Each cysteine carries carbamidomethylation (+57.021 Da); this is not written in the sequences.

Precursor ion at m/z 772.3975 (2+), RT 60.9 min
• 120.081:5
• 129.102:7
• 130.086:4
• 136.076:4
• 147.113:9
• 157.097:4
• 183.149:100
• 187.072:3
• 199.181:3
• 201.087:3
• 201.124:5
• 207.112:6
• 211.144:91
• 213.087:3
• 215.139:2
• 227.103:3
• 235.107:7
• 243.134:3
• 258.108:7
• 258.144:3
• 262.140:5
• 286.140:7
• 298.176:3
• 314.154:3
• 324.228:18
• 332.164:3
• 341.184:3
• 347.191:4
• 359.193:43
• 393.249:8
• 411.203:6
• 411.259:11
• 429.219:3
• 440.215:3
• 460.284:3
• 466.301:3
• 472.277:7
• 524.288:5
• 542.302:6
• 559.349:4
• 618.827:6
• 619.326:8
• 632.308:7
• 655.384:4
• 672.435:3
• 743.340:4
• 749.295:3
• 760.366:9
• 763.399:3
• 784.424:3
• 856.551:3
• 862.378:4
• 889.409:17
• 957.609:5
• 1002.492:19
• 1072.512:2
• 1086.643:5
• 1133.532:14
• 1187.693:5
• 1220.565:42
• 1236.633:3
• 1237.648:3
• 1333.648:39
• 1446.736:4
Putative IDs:
1) PIISMLEQCLPDK (99%)
Chemical formula: C67H114N16O21S2 | Precursor mass error: +1.2 ppm | Matched intensity: 80% | Bond coverage: 12 of 12 | Protein: Uncharacterized protein (PSYICH_LOCUS2959, A0A9P0G473) | Protein's organism: Psylliodes chrysocephalus | Residues the ladder does not order: none
Peak assignments:
mz,ion
129.102,y1-H2O
130.086,y1-NH3
147.113,y1
183.149,a2
201.124,int. IS
211.144,b2
213.087,int. PD
215.139,int. LE-CO
243.134,int. LE
258.108,int. EQ
262.140,y2
314.154,int. ISM-H2O
324.228,b3
332.164,int. ISM
341.184,y3-H2O
359.193,y3
393.249,b4-H2O
411.259,b4
472.277,y4
524.288,b5-H2O
542.302,b5
632.308,y5
655.384,b6
743.340,y6-NH3
760.366,y6
784.424,b7
889.409,y7
1002.492,y8
1072.512,b9
1133.532,y9
1220.565,y10
1333.648,y11
1446.736,y12

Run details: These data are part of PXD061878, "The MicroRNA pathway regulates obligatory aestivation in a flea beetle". Species sampled: Psylliodes chrysocephalus. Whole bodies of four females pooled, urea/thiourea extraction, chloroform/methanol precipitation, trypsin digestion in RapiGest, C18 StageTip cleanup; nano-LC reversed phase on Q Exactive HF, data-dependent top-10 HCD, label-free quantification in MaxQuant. The proteins had been digested by trypsin. How were the ions fragmented? By HCD.